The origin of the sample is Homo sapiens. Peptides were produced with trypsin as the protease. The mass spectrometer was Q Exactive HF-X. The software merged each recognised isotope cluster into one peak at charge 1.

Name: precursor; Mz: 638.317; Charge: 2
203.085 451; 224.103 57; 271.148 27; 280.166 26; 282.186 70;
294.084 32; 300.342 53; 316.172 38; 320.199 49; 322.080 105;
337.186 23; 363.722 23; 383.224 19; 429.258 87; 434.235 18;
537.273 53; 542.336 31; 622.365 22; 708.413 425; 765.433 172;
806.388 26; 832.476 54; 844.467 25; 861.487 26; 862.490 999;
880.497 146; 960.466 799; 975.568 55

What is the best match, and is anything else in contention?
1) AMLPGS(+79.97)PLFTR(+6.02), very high

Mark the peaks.
b2 (203.09); y2 (282.19); b3 (316.17); y5^2 (320.20); PGS(+79.97) internal (322.08); y7-H3PO4^2 (383.22); y3 (429.26); y9^2 (537.27); y4 (542.34); y5-NH3 (622.37); y6-H3PO4 (708.41); y7-H3PO4 (765.43); y6 (806.39); y8-H3PO4 (862.49); y8 (960.47); y9-H3PO4 (975.57)

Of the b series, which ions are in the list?
b2 and b3.

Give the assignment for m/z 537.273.
m/z 537.273: y9^2, the last 9 residues (LPGSPLFTR), charge 2+.